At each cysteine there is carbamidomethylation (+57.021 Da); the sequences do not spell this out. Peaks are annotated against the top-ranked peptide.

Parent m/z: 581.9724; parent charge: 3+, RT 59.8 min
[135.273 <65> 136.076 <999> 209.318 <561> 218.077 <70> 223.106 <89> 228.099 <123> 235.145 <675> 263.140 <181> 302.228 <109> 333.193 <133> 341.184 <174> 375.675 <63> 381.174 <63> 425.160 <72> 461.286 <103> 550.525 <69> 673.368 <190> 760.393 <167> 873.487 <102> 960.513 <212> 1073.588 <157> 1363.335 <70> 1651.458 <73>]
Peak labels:
333.19 → y2 +WK
461.29 → y3 +K
673.37 → y5 +PD
760.39 → y6 +S
873.49 → y7 +L
960.51 → y8 +S
1073.59 → y9 +L
263.14 → b2 +YV
235.15 → a2
341.18 → internal PDK
136.08 → imm. Y
Peptide matches:
#1 YVASSYLSLSPDKWK: firm, 99%
PTMs: none
Chemical formula: C82H122N18O24
Theoretical neutral mass: 1742.8879 Da
Explained intensity: 68%
Bond coverage: 8 of 14
Order not shown by the fragments: Y1-V2, A3-Y6, P11-D12, W14-K15

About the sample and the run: The sample was prepared from Ursus arctos arctos. Recorded for this sample: material: blood plasma (EDTA); extract: 50K MWCO filter permeate. Proteins were subjected to digestion with trypsin. Setup: Q Exactive HF, HCD.